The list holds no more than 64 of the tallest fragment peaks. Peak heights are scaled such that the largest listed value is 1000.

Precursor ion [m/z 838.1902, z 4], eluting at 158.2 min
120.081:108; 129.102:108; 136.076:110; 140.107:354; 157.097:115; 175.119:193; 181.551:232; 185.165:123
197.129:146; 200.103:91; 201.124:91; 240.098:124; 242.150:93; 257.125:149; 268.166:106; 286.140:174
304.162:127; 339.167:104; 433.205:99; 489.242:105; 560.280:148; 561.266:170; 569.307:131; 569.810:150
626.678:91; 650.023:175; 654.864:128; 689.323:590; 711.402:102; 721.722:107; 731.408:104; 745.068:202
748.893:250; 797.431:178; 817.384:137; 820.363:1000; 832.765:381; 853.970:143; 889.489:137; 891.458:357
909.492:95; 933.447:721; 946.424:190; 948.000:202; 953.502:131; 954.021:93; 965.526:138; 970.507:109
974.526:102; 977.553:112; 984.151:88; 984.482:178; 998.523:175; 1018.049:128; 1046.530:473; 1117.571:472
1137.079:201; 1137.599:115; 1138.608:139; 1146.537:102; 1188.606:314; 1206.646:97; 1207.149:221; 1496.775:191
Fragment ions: {"a2": 129.102, "b2": 157.097, "y1": 175.119, "internal PV": 197.129, "internal AQ": 200.103, "internal LS": 201.124, "internal QQ": 257.125, "internal PVA": 268.166, "b3": 286.140, "y2": 304.162, "y3": 433.205, "y4": 561.266, "y5": 689.323, "b20+++": 745.068, "b14++": 797.431, "y6": 820.363, "b15++": 853.970, "b16++": 889.489, "y7": 933.447, "y8": 1046.530, "y9": 1117.571, "y10": 1188.606}
Top hit: VGEPVALSEEERLK[Propionyl]LAQQQAALLMQQEER, 55%
Measured neutral mass: 3348.732 Da

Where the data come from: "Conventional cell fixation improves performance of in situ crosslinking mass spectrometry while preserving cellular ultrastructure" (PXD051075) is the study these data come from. Species listed for the study: Escherichia coli and Homo sapiens. Peptides were generated by digestion with trypsin. The spectra come from Orbitrap Eclipse, and fragmentation was by HCD.